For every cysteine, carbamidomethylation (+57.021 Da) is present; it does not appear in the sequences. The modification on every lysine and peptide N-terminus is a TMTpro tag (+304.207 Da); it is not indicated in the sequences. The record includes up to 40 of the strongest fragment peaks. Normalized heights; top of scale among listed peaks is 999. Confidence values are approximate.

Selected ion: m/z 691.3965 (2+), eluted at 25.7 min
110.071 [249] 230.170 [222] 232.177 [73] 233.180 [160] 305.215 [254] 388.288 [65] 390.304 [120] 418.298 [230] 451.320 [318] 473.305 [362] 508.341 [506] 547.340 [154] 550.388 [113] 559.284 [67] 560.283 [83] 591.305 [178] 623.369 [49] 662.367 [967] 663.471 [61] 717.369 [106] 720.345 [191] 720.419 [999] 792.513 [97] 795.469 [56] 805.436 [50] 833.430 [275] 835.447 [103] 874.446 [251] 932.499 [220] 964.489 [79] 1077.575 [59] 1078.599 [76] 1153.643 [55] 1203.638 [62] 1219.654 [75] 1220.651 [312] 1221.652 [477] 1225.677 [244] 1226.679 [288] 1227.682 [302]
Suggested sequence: LEDPDGK [almost certain, 99%]
Modifications: only the fixed ones | Monoisotopic mass: 1380.7746 Da | Mass error: +2.8 ppm | Matched intensity: 47% | Cleavages seen: 6 of 6 | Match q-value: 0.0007 | Order not fixed by the main ion series: none
What each peak is:
305.215 tag ion
390.304 a1
418.298 b1
451.320 y1
508.341 y2
547.340 b2
623.369 y3
662.367 b3
720.419 y4
835.447 y5
874.446 b5
964.489 y6

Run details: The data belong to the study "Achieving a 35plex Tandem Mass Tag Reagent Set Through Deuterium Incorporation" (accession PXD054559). Species: Homo sapiens. Sample details: material: cells. Cleavage enzyme: trypsin. The data were collected using HCD fragmentation.